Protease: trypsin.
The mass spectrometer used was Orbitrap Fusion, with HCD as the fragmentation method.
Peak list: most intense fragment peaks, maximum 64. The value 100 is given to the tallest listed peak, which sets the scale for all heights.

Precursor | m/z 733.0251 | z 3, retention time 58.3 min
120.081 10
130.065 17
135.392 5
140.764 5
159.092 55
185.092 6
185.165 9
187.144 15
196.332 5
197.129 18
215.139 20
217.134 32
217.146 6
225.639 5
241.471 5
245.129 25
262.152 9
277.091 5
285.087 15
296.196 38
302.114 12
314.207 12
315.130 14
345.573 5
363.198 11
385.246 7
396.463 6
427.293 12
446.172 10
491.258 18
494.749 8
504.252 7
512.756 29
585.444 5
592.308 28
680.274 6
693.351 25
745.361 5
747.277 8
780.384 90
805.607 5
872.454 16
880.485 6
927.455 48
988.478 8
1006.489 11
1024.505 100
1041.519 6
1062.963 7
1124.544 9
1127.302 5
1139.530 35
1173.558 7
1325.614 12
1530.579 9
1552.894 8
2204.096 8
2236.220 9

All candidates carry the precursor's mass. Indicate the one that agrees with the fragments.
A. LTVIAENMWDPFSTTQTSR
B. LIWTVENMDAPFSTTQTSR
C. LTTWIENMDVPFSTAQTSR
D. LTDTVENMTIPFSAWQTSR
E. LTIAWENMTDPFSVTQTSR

(A)
Match counts for b and y ions: 16 for A, 10 for B, 4 for C, 4 for D and 5 for E.

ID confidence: 0.99
Explained peaks:
262.152,y2
363.198,y3
491.258,y4
592.308,y5
693.351,y6
780.384,y7
927.455,y8
1024.505,y9
512.756,y9^2
1139.530,y10
1325.614,y11
215.139,b2
314.207,b3
427.293,b4
872.454,b8
1173.558,b10
245.129,y2-NH3
1006.489,y9-H2O
197.129,b2-H2O
296.196,b3-H2O
1041.519,b9-NH3
187.144,a2
302.114,internal-WD
315.130,internal-AEN
385.246,internal-TVIA
446.172,internal-AENM
120.081,imm(F)
159.092,imm(W)